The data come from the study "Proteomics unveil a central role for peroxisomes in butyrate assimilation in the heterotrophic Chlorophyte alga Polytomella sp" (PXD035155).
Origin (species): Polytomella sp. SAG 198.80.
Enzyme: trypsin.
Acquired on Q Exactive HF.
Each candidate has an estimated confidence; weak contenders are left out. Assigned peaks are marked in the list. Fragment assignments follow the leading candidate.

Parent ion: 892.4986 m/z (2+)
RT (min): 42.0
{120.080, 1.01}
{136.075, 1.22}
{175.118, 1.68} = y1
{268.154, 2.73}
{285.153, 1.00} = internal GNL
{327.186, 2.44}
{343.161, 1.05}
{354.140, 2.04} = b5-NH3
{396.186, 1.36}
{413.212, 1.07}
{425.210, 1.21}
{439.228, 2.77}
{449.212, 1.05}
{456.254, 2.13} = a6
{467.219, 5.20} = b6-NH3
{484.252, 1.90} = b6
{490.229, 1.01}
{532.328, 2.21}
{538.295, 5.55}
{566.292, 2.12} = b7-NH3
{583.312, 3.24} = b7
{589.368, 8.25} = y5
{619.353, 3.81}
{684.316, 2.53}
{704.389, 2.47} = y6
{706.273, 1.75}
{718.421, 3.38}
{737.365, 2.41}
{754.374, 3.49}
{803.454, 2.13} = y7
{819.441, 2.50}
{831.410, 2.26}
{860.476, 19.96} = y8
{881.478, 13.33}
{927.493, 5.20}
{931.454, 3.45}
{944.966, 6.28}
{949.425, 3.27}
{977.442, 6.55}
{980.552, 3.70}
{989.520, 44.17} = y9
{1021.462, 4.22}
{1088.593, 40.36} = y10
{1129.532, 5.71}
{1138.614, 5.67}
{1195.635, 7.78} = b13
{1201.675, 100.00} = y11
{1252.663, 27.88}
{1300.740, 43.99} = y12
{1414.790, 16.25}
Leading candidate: AGAGNLVLVEGVDTTIVR (confidence 99%)
Formula: C77H134N22O26 | Monoisotopic mass: 1782.9840 Da | Precursor error: -0.7 ppm | Backbone bonds with an ion: 9 of 17 | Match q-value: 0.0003 | Observed mass: 1782.983 Da | Residues whose order the peaks leave open: A1-L6, T14-V17